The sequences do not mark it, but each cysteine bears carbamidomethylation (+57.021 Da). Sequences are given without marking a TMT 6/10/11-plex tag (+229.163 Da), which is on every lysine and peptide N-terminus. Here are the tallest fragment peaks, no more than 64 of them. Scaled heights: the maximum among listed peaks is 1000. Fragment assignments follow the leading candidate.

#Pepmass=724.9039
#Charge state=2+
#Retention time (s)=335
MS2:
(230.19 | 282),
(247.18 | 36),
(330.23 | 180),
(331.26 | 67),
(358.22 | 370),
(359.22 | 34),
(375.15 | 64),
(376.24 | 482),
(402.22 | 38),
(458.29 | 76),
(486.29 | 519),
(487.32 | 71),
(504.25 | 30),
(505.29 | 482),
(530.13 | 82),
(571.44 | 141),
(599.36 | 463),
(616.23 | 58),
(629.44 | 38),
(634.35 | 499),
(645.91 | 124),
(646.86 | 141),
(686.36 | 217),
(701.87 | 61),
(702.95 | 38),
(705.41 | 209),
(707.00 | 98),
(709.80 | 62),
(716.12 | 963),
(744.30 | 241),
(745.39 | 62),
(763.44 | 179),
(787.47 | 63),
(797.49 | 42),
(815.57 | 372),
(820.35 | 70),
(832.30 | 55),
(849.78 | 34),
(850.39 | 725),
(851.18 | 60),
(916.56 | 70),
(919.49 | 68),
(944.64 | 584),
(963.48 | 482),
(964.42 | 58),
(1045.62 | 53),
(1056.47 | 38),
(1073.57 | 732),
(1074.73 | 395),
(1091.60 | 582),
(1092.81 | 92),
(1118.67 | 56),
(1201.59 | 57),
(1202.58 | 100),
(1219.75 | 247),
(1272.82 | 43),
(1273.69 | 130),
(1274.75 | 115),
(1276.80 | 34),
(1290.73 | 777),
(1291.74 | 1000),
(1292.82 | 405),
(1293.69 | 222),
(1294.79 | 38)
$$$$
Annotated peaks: {"330.23": "a1", "358.22": "b1", "376.24": "y1", "458.29": "a2", "486.29": "b2", "505.29": "y2", "571.44": "a3", "599.36": "b3", "634.35": "y3", "686.36": "b4", "716.12": "prec-H2O²⁺", "763.44": "y4", "787.47": "a5", "797.49": "b5-H2O", "815.57": "b5", "850.39": "y5", "916.56": "a6", "963.48": "y6", "964.42": "y6 M+1", "1045.62": "a7", "1056.47": "b7-NH3", "1073.57": "b7", "1074.73": "b7 M+1", "1091.60": "y7"}
Likeliest peptide: QQLSEEEK
Confidence: confident
PTMs: only the fixed ones
Chemical formula: C56[13C]8H107N13[15N]2O22
Calculated mass: 1447.7924 Da
Mass error: +0.6 ppm
Explained intensity: 58%
Bond coverage: 7 of 7
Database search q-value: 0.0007
Source protein: RNA polymerase-associated protein LEO1 (LEO1, Q8WVC0)
Position in protein: 202-209
Species: Homo sapiens
Measured neutral mass: 1447.793 Da

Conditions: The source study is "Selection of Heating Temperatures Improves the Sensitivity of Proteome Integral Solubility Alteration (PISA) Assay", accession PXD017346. The sample was prepared from Homo sapiens. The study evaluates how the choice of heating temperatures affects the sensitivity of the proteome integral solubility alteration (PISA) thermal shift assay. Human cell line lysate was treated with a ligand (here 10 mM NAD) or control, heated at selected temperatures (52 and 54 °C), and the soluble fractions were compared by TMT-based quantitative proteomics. Conditions of this sample: material: cell line lysate. Proteins were proteolysed with trypsin. The peptide ions were fragmented by CID; the mass spectrometer was Orbitrap Fusion. Fragment m/z values are accurate only to about 0.5.